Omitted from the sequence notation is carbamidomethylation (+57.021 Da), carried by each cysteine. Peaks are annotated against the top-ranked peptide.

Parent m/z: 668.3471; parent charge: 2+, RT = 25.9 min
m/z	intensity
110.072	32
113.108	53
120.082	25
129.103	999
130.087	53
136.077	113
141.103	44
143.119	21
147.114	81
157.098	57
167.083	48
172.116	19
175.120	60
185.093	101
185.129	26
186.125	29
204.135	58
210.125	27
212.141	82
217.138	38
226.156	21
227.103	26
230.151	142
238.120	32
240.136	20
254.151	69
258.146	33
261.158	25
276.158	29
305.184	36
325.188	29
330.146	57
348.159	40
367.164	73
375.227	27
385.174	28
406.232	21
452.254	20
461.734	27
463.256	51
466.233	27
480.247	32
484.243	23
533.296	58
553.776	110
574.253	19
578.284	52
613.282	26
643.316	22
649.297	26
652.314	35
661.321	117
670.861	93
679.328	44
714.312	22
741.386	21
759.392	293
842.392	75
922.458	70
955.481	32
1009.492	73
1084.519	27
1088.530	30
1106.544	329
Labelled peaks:
129.103: y1-H2O
130.087: y1-NH3
136.077: imm(Y)
147.114: y1
212.141: b2-H2O
230.151: b2
258.146: y2-H2O
276.158: y2
330.146: int PSY-H2O
348.159: int PSY
375.227: y3
385.174: int PEGT
461.734: y8 2+
484.243: int PEGTV
533.296: y5
553.776: y10 2+
574.253: int PSYPE
741.386: y7-H2O
759.392: y7
922.458: y8
1009.492: y9
1088.530: y10-H2O
1106.544: y10
Candidate: TKPSYPEGTVEK, probability 0.99
Modified residues: none; Precursor mass error: +5.9 ppm; Matched intensity: 62%; Protein's organism: Candida albicans; Precursor neutral mass: 1334.680 Da; Residues the ladder does not order: T1-K2, P6-E7, G8-T9

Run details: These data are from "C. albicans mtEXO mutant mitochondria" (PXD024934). Species of origin: Candida albicans. Conditions of this sample: material: isolated mitochondria; extract: FASP trypsin digest. Digestion protease: trypsin. Tandem mass spectra were obtained on LTQ Orbitrap Elite by means of HCD fragmentation.